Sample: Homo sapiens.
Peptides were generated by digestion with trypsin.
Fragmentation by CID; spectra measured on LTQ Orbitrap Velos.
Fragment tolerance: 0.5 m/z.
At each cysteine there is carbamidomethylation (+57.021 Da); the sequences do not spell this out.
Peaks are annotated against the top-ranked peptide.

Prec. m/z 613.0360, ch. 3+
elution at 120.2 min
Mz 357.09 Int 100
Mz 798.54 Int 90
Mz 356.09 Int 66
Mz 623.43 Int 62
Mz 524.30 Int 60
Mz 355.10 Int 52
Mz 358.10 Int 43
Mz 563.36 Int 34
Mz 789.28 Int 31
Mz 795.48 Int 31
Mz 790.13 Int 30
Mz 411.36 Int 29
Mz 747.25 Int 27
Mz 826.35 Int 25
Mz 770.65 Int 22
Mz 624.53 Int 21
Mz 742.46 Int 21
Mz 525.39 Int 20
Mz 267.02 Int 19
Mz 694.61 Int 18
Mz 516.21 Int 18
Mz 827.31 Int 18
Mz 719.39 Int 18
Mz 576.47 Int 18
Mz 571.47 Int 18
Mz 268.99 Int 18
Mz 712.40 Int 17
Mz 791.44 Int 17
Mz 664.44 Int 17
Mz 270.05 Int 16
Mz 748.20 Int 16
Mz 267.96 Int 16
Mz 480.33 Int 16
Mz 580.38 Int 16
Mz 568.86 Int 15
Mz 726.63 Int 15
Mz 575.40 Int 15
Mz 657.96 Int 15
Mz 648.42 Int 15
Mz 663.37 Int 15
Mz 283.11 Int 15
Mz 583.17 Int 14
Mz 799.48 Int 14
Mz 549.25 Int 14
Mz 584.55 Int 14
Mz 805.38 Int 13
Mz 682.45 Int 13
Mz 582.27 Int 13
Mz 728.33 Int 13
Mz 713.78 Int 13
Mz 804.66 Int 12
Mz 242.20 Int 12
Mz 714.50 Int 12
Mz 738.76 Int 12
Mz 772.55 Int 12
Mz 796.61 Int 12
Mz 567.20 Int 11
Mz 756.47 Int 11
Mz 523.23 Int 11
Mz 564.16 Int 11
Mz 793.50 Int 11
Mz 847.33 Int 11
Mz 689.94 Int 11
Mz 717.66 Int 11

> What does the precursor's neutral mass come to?
The expression (m/z − 1.00728) × 3 evaluates to 1836.086 Da.

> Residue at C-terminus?
Arginine, written R.

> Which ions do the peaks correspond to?
798.54 [y14^2] | 623.43 [y5] | 524.30 [y4] | 563.36 [b10-H2O^2] | 795.48 [y7] | 411.36 [y3] | 770.65 [b14^2] | 624.53 [y5 M+1] | 525.39 [y4 M+1] | 694.61 [y6] | 242.20 [b2] | 796.61 [y7 M+1]

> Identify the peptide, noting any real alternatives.
LQTYK[Label:13C(6)15N(2)]TAVETAVLLLR[Label:13C(6)15N(4)] 99%